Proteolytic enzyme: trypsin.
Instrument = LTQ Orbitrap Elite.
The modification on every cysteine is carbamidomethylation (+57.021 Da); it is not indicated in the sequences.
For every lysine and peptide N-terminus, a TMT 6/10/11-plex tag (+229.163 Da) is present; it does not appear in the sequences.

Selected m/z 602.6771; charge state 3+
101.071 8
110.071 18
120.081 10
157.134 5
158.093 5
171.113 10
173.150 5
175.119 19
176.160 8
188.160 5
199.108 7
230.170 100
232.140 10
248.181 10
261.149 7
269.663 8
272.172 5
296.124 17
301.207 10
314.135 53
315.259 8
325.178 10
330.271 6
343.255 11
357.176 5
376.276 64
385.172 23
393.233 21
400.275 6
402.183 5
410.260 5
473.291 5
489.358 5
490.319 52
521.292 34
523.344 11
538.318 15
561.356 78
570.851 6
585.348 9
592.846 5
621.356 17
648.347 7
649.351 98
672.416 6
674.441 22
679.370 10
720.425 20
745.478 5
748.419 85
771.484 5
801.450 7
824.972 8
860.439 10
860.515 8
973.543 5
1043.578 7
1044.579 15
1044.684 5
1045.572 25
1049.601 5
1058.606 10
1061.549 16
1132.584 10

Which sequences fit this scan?
YQQVPTDALANK
Conf.: 99%

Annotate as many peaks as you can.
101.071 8 imm. Q
110.071 18 ?
120.081 10 ?
157.134 5 ?
158.093 5 ?
171.113 10 int PT-CO
173.150 5 ?
175.119 19 ?
176.160 8 ?
188.160 5 ?
199.108 7 int PT
230.170 100 tag ion
232.140 10 ?
248.181 10 ?
261.149 7 ?
269.663 8 ?
272.172 5 ?
296.124 17 int PTD-H2O
301.207 10 ?
314.135 53 int PTD
315.259 8 ?
325.178 10 ?
330.271 6 ?
343.255 11 ?
357.176 5 ?
376.276 64 y1
385.172 23 int PTDA
393.233 21 b1
400.275 6 ?
402.183 5 ?
410.260 5 ?
473.291 5 y2-NH3
489.358 5 ?
490.319 52 y2
521.292 34 b2
523.344 11 ?
538.318 15 ?
561.356 78 y3
570.851 6 ?
585.348 9 ?
592.846 5 ?
621.356 17 a3
648.347 7 ?
649.351 98 b3
672.416 6 ?
674.441 22 y4
679.370 10 ?
720.425 20 a4
745.478 5 y5
748.419 85 b4
771.484 5 ?
801.450 7 ?
824.972 8 ?
860.439 10 ?
860.515 8 ?
973.543 5 ?
1043.578 7 ?
1044.579 15 ?
1044.684 5 ?
1045.572 25 ?
1049.601 5 ?
1058.606 10 y8
1061.549 16 b7
1132.584 10 b8

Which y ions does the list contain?
y1, y2, y3, y4, y5 and y8.

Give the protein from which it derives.
La ribonucleoprotein 1, translational regulator (Larp1, A0A8I6GJC3), residues 851 to 862 (other genes whose proteins hold it: 1).

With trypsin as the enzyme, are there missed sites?
The peptide contains none.